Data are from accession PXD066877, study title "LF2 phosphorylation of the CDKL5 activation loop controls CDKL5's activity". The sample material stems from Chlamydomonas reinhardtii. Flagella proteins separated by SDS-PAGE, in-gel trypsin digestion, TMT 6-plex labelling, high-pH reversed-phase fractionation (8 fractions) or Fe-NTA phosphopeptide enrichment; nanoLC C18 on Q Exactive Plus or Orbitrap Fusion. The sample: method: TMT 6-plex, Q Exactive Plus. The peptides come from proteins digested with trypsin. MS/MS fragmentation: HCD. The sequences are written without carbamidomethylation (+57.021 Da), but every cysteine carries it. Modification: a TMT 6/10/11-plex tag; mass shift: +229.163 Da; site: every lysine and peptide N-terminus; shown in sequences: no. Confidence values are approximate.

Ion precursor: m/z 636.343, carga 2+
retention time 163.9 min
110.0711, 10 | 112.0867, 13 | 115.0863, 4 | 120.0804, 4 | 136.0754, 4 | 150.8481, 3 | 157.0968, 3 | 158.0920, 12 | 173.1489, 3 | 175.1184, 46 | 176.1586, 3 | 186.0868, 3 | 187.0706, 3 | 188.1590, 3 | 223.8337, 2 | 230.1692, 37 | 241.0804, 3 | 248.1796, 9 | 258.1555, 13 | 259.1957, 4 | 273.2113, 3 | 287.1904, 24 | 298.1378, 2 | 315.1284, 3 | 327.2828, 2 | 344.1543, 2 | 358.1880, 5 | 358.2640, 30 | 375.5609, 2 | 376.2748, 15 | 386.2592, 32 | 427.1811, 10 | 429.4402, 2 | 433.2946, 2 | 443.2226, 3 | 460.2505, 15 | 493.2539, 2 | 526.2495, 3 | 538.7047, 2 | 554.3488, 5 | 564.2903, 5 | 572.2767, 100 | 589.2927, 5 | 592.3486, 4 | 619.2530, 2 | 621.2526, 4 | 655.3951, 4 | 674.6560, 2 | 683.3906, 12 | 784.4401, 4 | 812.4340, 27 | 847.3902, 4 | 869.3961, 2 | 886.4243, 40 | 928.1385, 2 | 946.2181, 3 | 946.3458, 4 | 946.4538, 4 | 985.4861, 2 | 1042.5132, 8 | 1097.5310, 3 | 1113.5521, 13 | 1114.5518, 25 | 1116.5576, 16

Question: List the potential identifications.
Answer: GVPAEEVGER - almost certain

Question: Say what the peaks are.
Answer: 175.1184 y1; 886.4243 y8; 230.1692 cleaved tag; 386.2592 b2; 358.2640 a2; 812.4340 b6; 287.1904 b1; 460.2505 y4; 112.0867 R-NH3 immonium; 158.0920 y1-NH3; 683.3906 b5; 427.1811 PAEE internal; 589.2927 y5; 554.3488 b4; 259.1957 a1; 784.4401 a6; 655.3951 a5; 443.2226 y4-NH3; 187.0706 GE internal; 526.2495 PAEEV internal; 157.0968 VG internal; 985.4861 y9; 493.2539 y9(2+); 869.3961 y8-NH3; 298.1378 PAE internal; 344.1543 y3-NH3

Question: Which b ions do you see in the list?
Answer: b1, b2, b4, b5 and b6.

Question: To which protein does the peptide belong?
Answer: RNA 3'-terminal-phosphate cyclase (ATP) (CHLRE_01g053288v5, A0A2K3E872), residues 309 to 318.

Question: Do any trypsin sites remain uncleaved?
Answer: None present.

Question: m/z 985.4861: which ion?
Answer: m/z 985.4861 represents y9, namely the last 9 residues (VPAEEVGER), charge 1+.